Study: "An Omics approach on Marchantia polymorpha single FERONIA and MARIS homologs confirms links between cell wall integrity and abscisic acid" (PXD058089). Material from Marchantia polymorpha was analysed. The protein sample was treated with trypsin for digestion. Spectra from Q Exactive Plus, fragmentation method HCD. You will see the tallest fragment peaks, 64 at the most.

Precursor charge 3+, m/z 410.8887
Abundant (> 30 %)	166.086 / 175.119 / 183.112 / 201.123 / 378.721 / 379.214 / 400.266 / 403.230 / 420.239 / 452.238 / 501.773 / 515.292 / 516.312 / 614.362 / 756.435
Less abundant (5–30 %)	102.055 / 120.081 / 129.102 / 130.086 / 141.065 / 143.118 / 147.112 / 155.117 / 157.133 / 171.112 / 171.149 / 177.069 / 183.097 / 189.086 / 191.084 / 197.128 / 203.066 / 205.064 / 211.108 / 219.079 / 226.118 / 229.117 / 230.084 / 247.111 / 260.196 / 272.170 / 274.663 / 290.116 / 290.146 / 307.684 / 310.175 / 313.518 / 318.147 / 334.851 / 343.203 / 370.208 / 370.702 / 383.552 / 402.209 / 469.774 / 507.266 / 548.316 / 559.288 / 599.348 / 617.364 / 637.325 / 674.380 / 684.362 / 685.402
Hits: {"EVVM(ox)AAVDKPR": 0.99}
PTMs: oxidation on M4 | Formula: C52H91N15O17S | Bond coverage: 9 of 10 | From protein: Inositol-1-monophosphatase (Mp_3g22450, A0AAF6B3L8) | Position in protein: 104-114 | Organism: Marchantia polymorpha | Neutral mass: 1229.644 Da
Annotated peaks: 175.119 y1, 272.170 y2, 400.266 y3, 515.292 y4, 614.362 y5, 307.684 y5^2, 685.402 y6, 343.203 y6^2, 756.435 y7, 378.721 y7^2, 452.238 y8^2, 501.773 y9^2, 334.851 y9^3, 229.117 b2, 370.208 y7-NH3^2, 420.239 y8-CH4SO^2, 469.774 y9-CH4SO^2, 211.108 b2-H2O, 310.175 b3-H2O, 102.055 a1, 201.123 a2, 290.116 M(ox)AA internal, 318.147 VM(ox)A internal